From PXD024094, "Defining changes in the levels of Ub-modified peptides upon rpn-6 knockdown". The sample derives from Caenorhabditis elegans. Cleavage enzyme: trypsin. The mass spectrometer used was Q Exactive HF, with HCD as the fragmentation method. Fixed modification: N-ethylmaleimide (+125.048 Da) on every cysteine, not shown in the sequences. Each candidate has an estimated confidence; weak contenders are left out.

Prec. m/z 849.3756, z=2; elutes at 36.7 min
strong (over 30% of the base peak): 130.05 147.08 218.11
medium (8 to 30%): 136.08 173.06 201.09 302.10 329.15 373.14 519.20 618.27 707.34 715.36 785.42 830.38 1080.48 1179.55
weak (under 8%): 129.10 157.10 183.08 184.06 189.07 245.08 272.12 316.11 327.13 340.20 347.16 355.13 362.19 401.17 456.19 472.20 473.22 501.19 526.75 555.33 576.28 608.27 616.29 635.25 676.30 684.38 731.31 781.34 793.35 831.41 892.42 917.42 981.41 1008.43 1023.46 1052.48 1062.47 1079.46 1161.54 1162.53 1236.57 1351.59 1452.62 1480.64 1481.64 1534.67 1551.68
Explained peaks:
129.10 a2
130.05 y1-NH3
136.08 imm(Y)
147.08 y1
157.10 b2
173.06 internal-GD
189.07 internal-GM
201.09 y2-NH3
218.11 y2
245.08 internal-DE
272.12 internal-VGD
302.10 internal-GDE
316.11 internal-DEA
329.15 y3-H2O
347.16 y3
373.14 internal-GDEA
401.17 internal-VGDE
456.19 b5-NH3
473.22 b5
501.19 y5-H2O
519.20 y5
608.27 internal-K[GG]DSY
618.27 y6
676.30 b12++
715.36 b6
781.34 y7
830.38 b7
917.42 b8
1052.48 a9
1062.47 b9-H2O
1080.48 b9
1161.54 b10-H2O
1162.53 b10-H2O iso1
1179.55 b10
1236.57 b11
1351.59 b12
1480.64 b13
1481.64 b13 iso1
1551.68 b14
Ranked matches:
#1 VGMGQK[GG]DSYVGDEAQ 99%
Modified residues: a diglycine remnant of ubiquitin on K6 | Formula: C69H108N20O28S | Share of listed intensity explained: 82% | Neutral mass: 1696.737 Da | Order not fixed by the main ion series: V1-G2, M3-Q5